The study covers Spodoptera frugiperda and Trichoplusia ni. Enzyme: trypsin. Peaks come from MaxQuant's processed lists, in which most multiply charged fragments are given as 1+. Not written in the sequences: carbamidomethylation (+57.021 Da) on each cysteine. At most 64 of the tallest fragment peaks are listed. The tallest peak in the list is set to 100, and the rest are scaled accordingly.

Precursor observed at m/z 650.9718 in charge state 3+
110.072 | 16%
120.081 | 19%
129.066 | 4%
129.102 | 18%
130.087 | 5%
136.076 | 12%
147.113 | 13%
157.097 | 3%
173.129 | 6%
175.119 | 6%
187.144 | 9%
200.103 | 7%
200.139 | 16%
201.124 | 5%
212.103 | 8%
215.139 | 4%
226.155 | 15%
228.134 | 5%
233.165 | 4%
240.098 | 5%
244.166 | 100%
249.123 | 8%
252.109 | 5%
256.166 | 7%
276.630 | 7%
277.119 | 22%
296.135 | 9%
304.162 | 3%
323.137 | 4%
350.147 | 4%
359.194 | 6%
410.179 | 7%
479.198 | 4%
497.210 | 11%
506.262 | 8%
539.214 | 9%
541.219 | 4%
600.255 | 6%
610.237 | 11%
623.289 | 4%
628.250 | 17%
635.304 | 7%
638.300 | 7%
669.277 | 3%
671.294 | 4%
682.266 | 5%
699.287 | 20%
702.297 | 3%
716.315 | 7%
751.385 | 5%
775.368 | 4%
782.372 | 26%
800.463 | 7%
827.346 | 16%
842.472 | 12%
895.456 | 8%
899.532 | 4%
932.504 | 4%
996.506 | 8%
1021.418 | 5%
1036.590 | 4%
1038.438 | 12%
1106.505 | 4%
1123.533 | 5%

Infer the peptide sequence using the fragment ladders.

The neutral mass of the precursor (m/z 650.9718, 3+) is 1949.894 Da.

Take water plus a proton (19.018) as the start and read the y series from the C-terminus:
y1 147.113: +128.095 = K
y2 244.166: +97.053 = P
y3 359.194: +115.028 = D
y4 506.262: +147.068 = F
y5 635.304: +129.042 = E
y6 782.372: +147.068 = F
y7 895.456: +113.084 = L/I
y8 996.506: +101.050 = T
Last y ion to MH+: 954.39 = a gap, left open

b series | from N-terminus | start H+ (1.007):
b ion 296.135: +295.128 = a gap, left open
b ion 410.179: +114.044 = N
b ion 497.210: +87.031 = S
b ion 628.250: +131.040 = M
b ion 699.287: +71.037 = A
b ion 827.346: +128.059 = Q

The complement of y 996.506 lies 128.06 from b 827.346: Q

That gives <295.128>NSMAQQTLFEFDPK; these steps do not settle the rest. L stands for leucine or isoleucine, which have the same mass.

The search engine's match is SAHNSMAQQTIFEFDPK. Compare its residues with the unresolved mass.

Gap 295.128 -> SAH (295.128)
The whole peptide comes to 1949.894 Da, against 1949.894 measured.

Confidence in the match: 99%
Fragment matches: 110.072 is imm. H | 120.081 is imm. F | 129.102 is y1-H2O | 130.087 is y1-NH3 | 147.113 is y1 | 187.144 is internal-TI-CO | 200.103 is internal-AQ | 215.139 is internal-TI | 226.155 is y2-H2O | 244.166 is y2 | 249.123 is internal-FE-CO | 252.109 is internal-HN | 277.119 is internal-FE | 296.135 is b3 | 350.147 is b7++ | 359.194 is y3 | 410.179 is b4 | 479.198 is b5-H2O | 497.210 is b5 | 506.262 is y4 | 539.214 is internal-FEFD | 600.255 is a6 | 610.237 is b6-H2O | 628.250 is b6 | 635.304 is y5 | 671.294 is a7 | 682.266 is b7-NH3 | 699.287 is b7 | 782.372 is y6 | 827.346 is b8 | 895.456 is y7 | 996.506 is y8 | 1038.438 is b10-H2O